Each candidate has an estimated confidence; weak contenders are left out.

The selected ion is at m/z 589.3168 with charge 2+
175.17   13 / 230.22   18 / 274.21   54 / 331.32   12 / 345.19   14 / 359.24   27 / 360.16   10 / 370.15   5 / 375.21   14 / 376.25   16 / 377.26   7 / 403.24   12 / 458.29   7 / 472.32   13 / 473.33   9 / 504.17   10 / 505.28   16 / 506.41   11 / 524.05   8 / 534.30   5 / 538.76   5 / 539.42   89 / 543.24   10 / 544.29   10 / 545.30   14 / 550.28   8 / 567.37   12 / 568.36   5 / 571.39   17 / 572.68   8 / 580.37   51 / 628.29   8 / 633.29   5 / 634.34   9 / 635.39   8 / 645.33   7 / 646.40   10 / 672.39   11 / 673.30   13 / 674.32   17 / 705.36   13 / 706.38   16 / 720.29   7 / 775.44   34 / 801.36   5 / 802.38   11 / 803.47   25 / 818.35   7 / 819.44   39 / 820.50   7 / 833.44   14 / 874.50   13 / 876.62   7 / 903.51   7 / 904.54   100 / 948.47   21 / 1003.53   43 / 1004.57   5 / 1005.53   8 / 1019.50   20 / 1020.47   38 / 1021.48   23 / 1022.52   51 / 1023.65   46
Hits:
* (+229.16)-DLSTEEVR: high, 99%
Molecular formula: C46[13C]4H85N12[15N]O19
Error: +0.1 ppm
From protein: Microtubule-associated protein 1A (MAP1A, P78559)
Residues: 2465-2472
Precursor neutral mass: 1176.619 Da
Assigned peaks: 175.17 y1, 274.21 y2, 345.19 b1, 403.24 y3, 458.29 b2, 545.30 b3, 580.37 parent-H2O^2, 628.29 b4-H2O, 633.29 y5, 646.40 b4, 720.29 y6, 775.44 b5, 833.44 y7, 904.54 b6, 1003.53 b7, 1004.57 b7 isotope

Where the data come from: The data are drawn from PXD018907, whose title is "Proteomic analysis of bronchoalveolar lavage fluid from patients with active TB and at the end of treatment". The sample is from Homo sapiens. Experimental condition: material: bronchoalveolar lavage fluid supernatant; mixed groups: active TB pretreatment and end of treatment in one TMT set; extract: albumin and IgG depleted, C18 StageTip fractionated peptides; fraction: fraction 1. Proteins were proteolysed with trypsin. Fragmentation: CID; instrument: Orbitrap Fusion Lumos. Low-resolution MS/MS; allow 0.5 m/z on fragment masses.